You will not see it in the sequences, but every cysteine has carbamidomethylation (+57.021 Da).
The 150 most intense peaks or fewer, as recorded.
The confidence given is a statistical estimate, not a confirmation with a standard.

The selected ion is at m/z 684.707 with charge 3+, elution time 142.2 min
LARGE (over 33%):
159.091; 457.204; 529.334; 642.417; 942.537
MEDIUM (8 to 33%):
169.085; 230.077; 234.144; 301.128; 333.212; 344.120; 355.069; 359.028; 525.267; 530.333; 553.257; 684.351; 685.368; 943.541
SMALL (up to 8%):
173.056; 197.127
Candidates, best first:
- DGGNLILVDGGVGGWLPVVSK - 90%
Modifications: none; Bonds covered: 9 of 20; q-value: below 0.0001; Precursor neutral mass: 2051.099 Da
Assigned peaks: 234.144 -> y2; 333.212 -> y3; 529.334 -> y5; 642.417 -> y6; 942.537 -> y9; 173.056 -> b2; 230.077 -> b3; 344.120 -> b4; 457.204 -> b5; 553.257 -> b6-NH3; 197.127 -> internal PV; 301.128 -> internal GGW; 159.091 -> imm(W); 530.333 -> y5 iso1; 943.541 -> y9 iso1

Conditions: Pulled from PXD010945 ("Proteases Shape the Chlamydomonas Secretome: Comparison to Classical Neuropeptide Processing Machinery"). The biological source of the sample is Chlamydomonas reinhardtii. The sample: material: soluble secretome of mating gametes; extract: SDS-PAGE gel slice, tryptic digest. Digestion enzyme: trypsin. Mass spectrometer used: Orbitrap Fusion.